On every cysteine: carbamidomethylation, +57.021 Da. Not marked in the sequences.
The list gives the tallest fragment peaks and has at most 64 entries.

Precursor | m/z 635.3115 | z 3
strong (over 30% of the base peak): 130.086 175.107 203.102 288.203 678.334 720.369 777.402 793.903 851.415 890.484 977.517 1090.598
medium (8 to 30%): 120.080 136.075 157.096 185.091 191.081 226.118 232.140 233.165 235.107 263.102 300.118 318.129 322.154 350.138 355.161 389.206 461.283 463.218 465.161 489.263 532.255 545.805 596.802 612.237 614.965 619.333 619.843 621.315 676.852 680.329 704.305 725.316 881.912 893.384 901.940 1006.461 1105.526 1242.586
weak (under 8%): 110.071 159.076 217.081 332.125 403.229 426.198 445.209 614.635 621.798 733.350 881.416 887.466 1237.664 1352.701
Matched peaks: {"imm F": 120.080, "int VG": 157.096, "a2": 175.107, "b2-H2O": 185.091, "b2": 203.102, "int TD": 217.081, "y2": 232.140, "int FS": 235.107, "int DF": 263.102, "b3-H2O": 300.118, "b3": 318.129, "y7^2+": 389.206, "y4": 461.283, "int SDFL": 463.218, "int DFSD": 465.161, "y9^2+": 489.263, "y10^2+": 545.805, "y11^2+": 619.333, "y5": 621.315, "y12^2+": 676.852, "y6": 678.334, "y13^2+": 720.369, "y7": 777.402, "y14^2+": 793.903, "y15^2+": 851.415, "y8": 890.484, "y16^2+": 901.940, "y9": 977.517, "y10": 1090.598, "y11": 1237.664, "y12": 1352.701}
Peptide call: TTDFSDFLSIVGCTKGR
Confidence in the match: 99%
Could also be: -
Elemental formula: C82H130N22O28S | Mass error: -1.0 ppm | Intensity explained: 68% | Backbone bonds with an ion: 14 of 16 | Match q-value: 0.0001 | Taxon: Homo sapiens | Residues the ladder does not order: T14-K15, G16-R17

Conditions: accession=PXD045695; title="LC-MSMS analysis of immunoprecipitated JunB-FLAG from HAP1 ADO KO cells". Species: Homo sapiens. The sample: strain: HAP1; material: cells; genotype: ADO knockout, transfected with JUNB-FLAG plasmid; health: chronic myelogenous leukemia derived cell line; treatment: non-targeting control siRNA; dose: 25 nM siRNA; medium: IMDM; extract: JUNB-FLAG immunoprecipitation (Flag-Trap), Arg-C digest. Fragmentation was carried out by HCD, with Orbitrap Eclipse as the instrument.